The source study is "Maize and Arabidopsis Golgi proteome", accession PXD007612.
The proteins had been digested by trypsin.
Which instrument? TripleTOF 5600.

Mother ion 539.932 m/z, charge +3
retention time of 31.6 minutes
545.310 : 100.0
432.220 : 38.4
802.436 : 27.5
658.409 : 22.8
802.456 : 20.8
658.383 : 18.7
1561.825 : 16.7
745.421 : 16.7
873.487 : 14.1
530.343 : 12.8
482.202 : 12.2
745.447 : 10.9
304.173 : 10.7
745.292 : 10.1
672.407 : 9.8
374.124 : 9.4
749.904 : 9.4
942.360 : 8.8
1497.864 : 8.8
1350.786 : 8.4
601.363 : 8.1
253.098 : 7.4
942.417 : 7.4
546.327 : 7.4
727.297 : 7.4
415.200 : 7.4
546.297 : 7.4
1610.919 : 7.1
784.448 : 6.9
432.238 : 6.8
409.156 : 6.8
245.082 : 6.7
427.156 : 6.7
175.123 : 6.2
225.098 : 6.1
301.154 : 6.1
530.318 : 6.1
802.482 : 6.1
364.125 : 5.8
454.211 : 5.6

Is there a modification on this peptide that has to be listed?
No, nothing to report.

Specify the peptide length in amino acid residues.
Peptide length = 15 residues.

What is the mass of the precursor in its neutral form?
First m/z − 1.00728, then × 3: 1616.774 Da.

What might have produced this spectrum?
ATQADEEAGSLLQER, probability 99%

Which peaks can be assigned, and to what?
545.310 [y4], 432.220 [y3], 802.436 [y7], 658.383 [y5], 745.421 [y6], 873.487 [y8], 304.173 [y2], 745.292 [b7], 374.124 [int DEE], 942.360 [b10-H2O], 727.297 [b7-H2O], 415.200 [y3-NH3], 784.448 [y7-H2O], 245.082 [int DE], 175.123 [y1], 301.154 [b3]
Another precursor seems to contribute: TQDHIFASRPPSM[Oxidation]AAEIIR/4 at m/z 539.78, with 482.202 [b4], 601.363 [y5], 672.407 [y6], 1561.825 [y14]